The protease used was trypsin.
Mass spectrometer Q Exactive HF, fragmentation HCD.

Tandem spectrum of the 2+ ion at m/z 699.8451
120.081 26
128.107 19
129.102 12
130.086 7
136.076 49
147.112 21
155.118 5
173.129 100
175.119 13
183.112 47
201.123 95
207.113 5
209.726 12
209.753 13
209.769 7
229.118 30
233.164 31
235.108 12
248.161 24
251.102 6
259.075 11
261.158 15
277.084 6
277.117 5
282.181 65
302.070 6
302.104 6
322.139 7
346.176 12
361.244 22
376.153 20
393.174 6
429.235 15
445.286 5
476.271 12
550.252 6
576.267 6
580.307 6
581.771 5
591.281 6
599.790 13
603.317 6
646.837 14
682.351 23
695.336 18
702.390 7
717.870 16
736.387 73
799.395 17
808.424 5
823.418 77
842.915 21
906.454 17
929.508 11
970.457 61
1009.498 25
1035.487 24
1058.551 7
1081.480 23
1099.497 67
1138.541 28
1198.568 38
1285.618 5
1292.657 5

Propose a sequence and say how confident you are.
#1 VTVEM[+15.9949]SPYDLTK | 99%

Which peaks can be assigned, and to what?
y(1)-H2O: 129.102
y(1)-NH3: 130.086
Y immonium: 136.076
y(1): 147.112
a(2): 173.129
b(2)-H2O: 183.112
b(2): 201.123
int VE: 229.118
y(2): 248.161
int EM[+15.9949]-H2O: 259.075
int EM[+15.9949]: 277.084
b(3)-H2O: 282.181
y(3): 361.244
int VEM[+15.9949]: 376.153
b(4): 429.235
y(4): 476.271
y(9)++: 550.252
b(5): 576.267
y(10)++: 599.790
y(6): 736.387
y(7): 823.418
y(8)-CH4SO: 906.454
y(8): 970.457
y(9)-H2O: 1081.480
y(9): 1099.497
y(10): 1198.568
Further peaks fit a co-eluting peptide: IFESNIDYIER (2+, m/z 699.85): y(1) 175.119, b(2) 261.158, y(4) 580.307, b(5) 591.281, y(5) 695.336, y(6) 808.424, y(8) 1009.498, y(9) 1138.541